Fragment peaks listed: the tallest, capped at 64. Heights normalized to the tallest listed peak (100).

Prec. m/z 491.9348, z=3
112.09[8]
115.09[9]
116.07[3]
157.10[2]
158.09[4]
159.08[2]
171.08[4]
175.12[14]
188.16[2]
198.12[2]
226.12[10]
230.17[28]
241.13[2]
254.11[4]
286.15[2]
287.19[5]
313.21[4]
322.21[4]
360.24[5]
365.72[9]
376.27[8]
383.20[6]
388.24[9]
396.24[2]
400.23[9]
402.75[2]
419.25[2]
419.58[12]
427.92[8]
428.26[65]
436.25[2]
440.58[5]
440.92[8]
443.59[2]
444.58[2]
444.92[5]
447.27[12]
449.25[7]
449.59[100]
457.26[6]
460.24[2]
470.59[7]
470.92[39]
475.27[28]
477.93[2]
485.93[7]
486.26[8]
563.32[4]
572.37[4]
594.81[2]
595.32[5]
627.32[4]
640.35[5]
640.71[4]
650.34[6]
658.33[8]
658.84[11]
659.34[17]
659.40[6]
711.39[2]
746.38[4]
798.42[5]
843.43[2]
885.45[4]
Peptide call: [+229.1629]-GTSPSSATRPQR - 99%
Mods: a TMT 6/10/11-plex tag on the N-terminus | Formula: C57[13C]4H105N20[15N]O21 | Calculated monoisotopic mass: 1472.7898 Da | Precursor error: -4.9 ppm | Intensity explained: 34% | Backbone bonds with an ion: 7 of 11 | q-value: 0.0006 | Measured neutral mass: 1472.783 Da
Peaks accounted for:
112.09[8] <imm. R-NH3>
115.09[9] <?>
116.07[3] <?>
157.10[2] <?>
158.09[4] <y1-NH3>
159.08[2] <?>
171.08[4] <?>
175.12[14] <y1>
188.16[2] <?>
198.12[2] <?>
226.12[10] <?>
230.17[28] <tag ion>
241.13[2] <?>
254.11[4] <?>
286.15[2] <y2-NH3>
287.19[5] <b1>
313.21[4] <?>
322.21[4] <?>
360.24[5] <a2>
365.72[9] <?>
376.27[8] <?>
383.20[6] <y3-NH3>
388.24[9] <b2>
396.24[2] <?>
400.23[9] <y3>
402.75[2] <?>
419.25[2] <?>
419.58[12] <?>
427.92[8] <?>
428.26[65] <?>
436.25[2] <?>
440.58[5] <?>
440.92[8] <?>
443.59[2] <?>
444.58[2] <?>
444.92[5] <?>
447.27[12] <a3>
449.25[7] <?>
449.59[100] <?>
457.26[6] <b3-H2O>
460.24[2] <?>
470.59[7] <?>
470.92[39] <?>
475.27[28] <b3>
477.93[2] <?>
485.93[7] <prec-H2O^3+>
486.26[8] <prec-NH3^3+>
563.32[4] <?>
572.37[4] <?>
594.81[2] <?>
595.32[5] <?>
627.32[4] <?>
640.35[5] <y5-NH3>
640.71[4] <?>
650.34[6] <b11^2+>
658.33[8] <?>
658.84[11] <?>
659.34[17] <b5>
659.40[6] <?>
711.39[2] <y6-NH3>
746.38[4] <b6>
798.42[5] <y7-NH3>
843.43[2] <?>
885.45[4] <y8-NH3>

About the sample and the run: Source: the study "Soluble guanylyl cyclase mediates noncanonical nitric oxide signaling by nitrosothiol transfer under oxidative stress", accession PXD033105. The study covers Mus musculus and Rattus norvegicus. Proteins digested with trypsin, TMT 10-plex labelled, pooled, high-pH RP fractionated; biotinylated (formerly S-nitrosated) peptides enriched by avidin affinity; nano-LC C18 on Orbitrap, data-dependent CID MS/MS. Cleavage enzyme: trypsin. MS/MS acquired on Q Exactive HF.